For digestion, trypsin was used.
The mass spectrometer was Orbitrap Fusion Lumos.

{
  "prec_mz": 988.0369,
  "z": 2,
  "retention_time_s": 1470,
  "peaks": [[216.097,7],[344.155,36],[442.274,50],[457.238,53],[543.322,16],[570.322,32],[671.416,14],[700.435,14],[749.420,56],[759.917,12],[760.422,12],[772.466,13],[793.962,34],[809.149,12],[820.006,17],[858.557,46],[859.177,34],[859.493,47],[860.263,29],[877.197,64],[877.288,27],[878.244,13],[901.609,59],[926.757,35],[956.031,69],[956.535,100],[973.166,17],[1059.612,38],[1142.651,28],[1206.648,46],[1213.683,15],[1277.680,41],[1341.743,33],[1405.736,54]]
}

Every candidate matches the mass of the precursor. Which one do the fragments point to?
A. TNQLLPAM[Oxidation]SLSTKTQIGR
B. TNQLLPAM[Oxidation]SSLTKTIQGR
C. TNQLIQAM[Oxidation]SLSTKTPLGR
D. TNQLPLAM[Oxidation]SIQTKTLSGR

C.

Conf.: 0.99
Annotation: 216.10 b2, 344.16 b3, 442.27 y4, 457.24 b4, 543.32 y5, 570.32 b5, 671.42 y6, 759.92 y14++, 760.42 y14++ iso1, 772.47 y7, 859.49 y8, 956.03 precursor-CH4SO++, 956.54 precursor-CH4SO++ iso1, 1059.61 y10, 1142.65 y11-CH4SO, 1206.65 y11, 1213.68 y12-CH4SO, 1277.68 y12, 1341.74 y13-CH4SO, 1405.74 y13